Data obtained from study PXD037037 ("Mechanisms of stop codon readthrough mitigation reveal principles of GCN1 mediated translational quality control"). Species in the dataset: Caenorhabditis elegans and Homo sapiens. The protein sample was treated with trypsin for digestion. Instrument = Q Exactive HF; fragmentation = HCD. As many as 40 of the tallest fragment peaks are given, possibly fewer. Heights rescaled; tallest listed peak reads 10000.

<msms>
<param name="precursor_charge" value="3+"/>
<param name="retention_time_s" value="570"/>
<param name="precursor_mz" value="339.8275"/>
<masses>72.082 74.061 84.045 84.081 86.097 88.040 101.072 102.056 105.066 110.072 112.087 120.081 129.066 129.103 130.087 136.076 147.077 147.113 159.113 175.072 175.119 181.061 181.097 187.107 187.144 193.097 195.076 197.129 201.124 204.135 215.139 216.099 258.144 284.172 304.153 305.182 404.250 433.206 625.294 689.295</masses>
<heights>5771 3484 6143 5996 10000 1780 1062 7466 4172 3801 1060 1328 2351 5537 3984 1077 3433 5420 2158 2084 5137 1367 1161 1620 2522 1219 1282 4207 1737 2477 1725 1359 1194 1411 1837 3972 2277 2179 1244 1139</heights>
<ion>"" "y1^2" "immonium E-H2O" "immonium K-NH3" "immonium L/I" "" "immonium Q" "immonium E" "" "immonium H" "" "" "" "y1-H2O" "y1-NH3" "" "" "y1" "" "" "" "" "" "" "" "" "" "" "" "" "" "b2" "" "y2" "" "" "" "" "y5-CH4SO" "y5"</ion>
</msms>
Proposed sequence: SQIEM[Oxidation]EHK (85%); EKAEM[Oxidation]EHK (5%)
The evidence is split between these peptides.
Elemental formula: C41H68N12O16S
Calculated monoisotopic mass: 1016.4597 Da
Mass error: +1.0 ppm
Matched intensity: 49%
Protein: DUF4476 domain-containing protein (CELE_R148.3, Q8ITY8)
Position in protein: 828-835
Precursor neutral mass: 1016.461 Da
Residues whose order the peaks leave open: S1-Q2, E4-E6